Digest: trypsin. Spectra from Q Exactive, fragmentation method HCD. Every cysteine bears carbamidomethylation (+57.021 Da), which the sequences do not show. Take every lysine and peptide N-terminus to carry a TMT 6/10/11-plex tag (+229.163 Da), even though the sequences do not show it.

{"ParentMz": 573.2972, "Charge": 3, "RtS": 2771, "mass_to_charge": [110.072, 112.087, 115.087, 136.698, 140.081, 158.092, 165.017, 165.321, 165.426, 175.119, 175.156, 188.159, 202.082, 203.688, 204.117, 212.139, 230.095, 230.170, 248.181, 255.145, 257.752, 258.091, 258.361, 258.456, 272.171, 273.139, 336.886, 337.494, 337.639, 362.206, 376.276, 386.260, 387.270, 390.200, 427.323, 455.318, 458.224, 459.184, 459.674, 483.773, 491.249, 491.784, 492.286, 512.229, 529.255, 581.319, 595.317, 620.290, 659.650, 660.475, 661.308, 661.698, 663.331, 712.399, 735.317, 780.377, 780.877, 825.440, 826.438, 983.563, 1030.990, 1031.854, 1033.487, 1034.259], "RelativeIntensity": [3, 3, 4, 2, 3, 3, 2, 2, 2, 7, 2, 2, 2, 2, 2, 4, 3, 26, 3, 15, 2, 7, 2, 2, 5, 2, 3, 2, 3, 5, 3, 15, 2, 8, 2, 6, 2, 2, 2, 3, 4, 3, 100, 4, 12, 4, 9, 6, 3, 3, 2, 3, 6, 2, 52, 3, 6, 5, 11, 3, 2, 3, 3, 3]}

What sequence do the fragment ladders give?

The 3+ precursor ion, m/z 573.2972, has neutral mass 1716.870 Da.

y series (read from the C-terminus; start 19.018, water plus a proton):
y1 175.119: +156.101 = R
y2 272.171: +97.052 = P
y4 529.255: +257.084 = a gap that could be C(+57.02) + P, or E + Q
y6 983.563: +454.308 = a gap that could be K(+229.16) + P
Delta mass, final y ion to intact peptide (MH+): 734.31 = residues not identified by this step

The b ions, taken from the N-terminus, build up from a proton (1.007):
b1 390.200: +389.193 = C(+57.02) with the terminal +229.16
b2 491.249: +101.049 = T
b3 620.290: +129.041 = E
b4 735.317: +115.027 = D

What the steps support is CTED(454.308 Da)(257.084 Da)PR; they leave the rest open.

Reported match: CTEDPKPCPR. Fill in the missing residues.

The gap of 454.308 is PK(tmt), calculated 454.311.
The gap of 257.084 is PC(cam), calculated 257.083.
Peptide mass: 1716.869 Da (calculated).

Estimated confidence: 99%
Ion assignments: {"112.087": "Imm-R-17", "158.092": "y1-17", "175.119": "y1", "230.095": "PC-28 internal", "230.170": "cleaved tag", "255.145": "y2-17", "258.091": "PC internal", "272.171": "y2", "362.206": "a1", "390.200": "b1", "427.323": "PK-28 internal", "455.318": "PK internal", "483.773": "y6-17^2+", "491.249": "b2", "492.286": "y6^2+", "512.229": "y4-17", "529.255": "y4", "595.317": "b6^2+", "620.290": "b3", "712.399": "PKPC internal", "735.317": "b4", "983.563": "y6"}